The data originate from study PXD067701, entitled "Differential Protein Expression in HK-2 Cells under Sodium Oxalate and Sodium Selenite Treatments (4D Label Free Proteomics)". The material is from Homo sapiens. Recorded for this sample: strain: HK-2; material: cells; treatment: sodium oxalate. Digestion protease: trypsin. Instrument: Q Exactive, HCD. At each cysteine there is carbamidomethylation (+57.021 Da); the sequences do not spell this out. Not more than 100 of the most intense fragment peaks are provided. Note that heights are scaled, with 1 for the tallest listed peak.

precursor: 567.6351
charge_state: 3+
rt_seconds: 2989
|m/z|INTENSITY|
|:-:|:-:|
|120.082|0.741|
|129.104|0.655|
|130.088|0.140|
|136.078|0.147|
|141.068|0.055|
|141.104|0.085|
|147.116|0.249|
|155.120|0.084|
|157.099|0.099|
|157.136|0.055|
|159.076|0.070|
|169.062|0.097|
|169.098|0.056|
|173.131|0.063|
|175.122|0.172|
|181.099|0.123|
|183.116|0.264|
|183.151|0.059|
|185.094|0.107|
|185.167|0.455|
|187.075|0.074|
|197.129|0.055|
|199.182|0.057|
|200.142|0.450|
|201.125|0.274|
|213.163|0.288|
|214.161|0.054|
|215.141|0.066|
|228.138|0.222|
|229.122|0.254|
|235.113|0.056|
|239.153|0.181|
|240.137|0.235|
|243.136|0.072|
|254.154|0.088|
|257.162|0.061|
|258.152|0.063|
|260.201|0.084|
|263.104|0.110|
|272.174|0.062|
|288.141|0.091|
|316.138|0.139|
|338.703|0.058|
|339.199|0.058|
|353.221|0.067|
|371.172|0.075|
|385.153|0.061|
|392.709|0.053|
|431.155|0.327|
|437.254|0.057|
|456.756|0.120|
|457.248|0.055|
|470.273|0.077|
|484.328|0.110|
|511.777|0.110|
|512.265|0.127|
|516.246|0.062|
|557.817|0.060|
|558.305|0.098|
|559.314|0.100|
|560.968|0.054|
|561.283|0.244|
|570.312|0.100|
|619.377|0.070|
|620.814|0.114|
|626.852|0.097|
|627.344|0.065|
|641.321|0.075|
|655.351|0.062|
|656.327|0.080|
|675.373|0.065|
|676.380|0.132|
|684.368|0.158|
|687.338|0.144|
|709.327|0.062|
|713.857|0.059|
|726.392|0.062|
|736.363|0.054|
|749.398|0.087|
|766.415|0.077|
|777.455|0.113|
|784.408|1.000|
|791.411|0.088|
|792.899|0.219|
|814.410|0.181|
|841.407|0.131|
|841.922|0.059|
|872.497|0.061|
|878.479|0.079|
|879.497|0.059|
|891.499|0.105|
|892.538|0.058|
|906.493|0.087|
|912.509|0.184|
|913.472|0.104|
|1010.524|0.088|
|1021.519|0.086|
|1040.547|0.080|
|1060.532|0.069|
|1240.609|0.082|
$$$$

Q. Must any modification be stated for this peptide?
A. Nope.

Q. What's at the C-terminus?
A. R, that is, arginine.

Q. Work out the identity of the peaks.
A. 175.122 -> y1; 437.254 -> y3; 687.338 -> y5; 784.408 -> y6; 392.709 -> y6++; 912.509 -> y7; 456.756 -> y7++; 1040.547 -> y8; 570.312 -> y9++; 626.852 -> y10++; 684.368 -> y11++; 187.075 -> b2; 257.162 -> y2-NH3; 511.777 -> y8-H2O++; 512.265 -> y8-NH3++; 675.373 -> y11-H2O++; 749.398 -> y12-NH3++; 169.062 -> b2-H2O; 316.138 -> b3-H2O; 431.155 -> b4-H2O; 159.076 -> a2; 120.082 -> F immonium; 136.078 -> Y immonium

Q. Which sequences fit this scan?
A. EGFDLVQKPSYYVR
Probability correct: 0.99

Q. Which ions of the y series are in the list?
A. y1, y3, y5, y6, y7, y8, y9, y10 and y11.

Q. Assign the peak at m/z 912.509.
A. m/z 912.509 is labelled y7, which refers to the last 7 residues (KPSYYVR), charge 1+.

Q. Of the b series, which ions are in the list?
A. b2.

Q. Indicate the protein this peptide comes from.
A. Perilipin-2 (PLIN2, Q99541), residues 206 to 219.